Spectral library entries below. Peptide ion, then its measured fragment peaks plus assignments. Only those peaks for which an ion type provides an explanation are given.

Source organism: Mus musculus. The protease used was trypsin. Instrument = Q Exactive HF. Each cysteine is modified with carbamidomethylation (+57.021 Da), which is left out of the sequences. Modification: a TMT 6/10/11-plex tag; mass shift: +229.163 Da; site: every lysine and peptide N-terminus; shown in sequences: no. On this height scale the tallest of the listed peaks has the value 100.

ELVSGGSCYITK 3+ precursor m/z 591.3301
```
133.043 (19) (imm(C(cam)))
136.076 (79) (imm(Y))
145.061 (5) (int. SG)
202.083 (5) (int. SGG)
230.171 (59) (cleaved tag)
331.219 (7) (a1)
359.213 (25) (b1)
376.276 (58) (y1)
444.302 (8) (a2)
472.298 (48) (b2)
477.324 (100) (y2)
543.371 (7) (a3)
571.367 (45) (b3)
640.387 (5) (b4-H2O)
658.399 (23) (b4)
715.425 (14) (b5)
753.474 (10) (y4)
772.442 (24) (b6)
831.479 (9) (a7)
841.466 (13) (b7-H2O)
859.475 (14) (b7)
991.510 (12) (a8)
1019.505 (9) (b8)
```
ID confidence: very high, 99%

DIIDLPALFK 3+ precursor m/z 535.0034
```
120.081 (7) (imm(F))
141.103 (14) (int. PA-CO)
169.098 (17) (int. PA)
230.171 (15) (cleaved tag)
282.182 (3) (int. LPA)
345.198 (21) (b1)
376.276 (29) (y1)
430.287 (7) (a2)
458.282 (20) (b2)
523.346 (42) (y2)
543.371 (3) (a3)
571.367 (11) (b3)
636.430 (19) (y3)
668.382 (1) (b4-H2O)
686.394 (100) (b4)
707.467 (13) (y4)
771.484 (3) (a5)
799.478 (25) (b5)
804.520 (6) (y5)
896.533 (3) (b6)
967.568 (3) (b7)
```
ID confidence: very high, 99%

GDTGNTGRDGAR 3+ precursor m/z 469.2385
```
112.087 (22) (imm(R-NH3))
158.093 (32) (y1-NH3)
173.056 (7) (int. DG)
175.119 (69) (y1)
230.170 (18) (cleaved tag)
286.151 (10) (y3-NH3)
287.192 (8) (b1)
303.178 (100) (y3)
329.157 (12) (int. GRD)
401.178 (10) (y4-NH3)
402.219 (49) (b2)
418.205 (32) (y4)
475.272 (9) (a3)
485.256 (9) (b3-H2O)
502.748 (30) (y10++)
503.264 (17) (b3)
552.269 (15) (b9++)
560.289 (41) (b4)
614.302 (26) (y6-NH3)
646.337 (9) (a5)
674.333 (27) (b5)
715.351 (14) (y7-NH3)
886.419 (8) (y9-NH3)
```
ID confidence: very high, 99%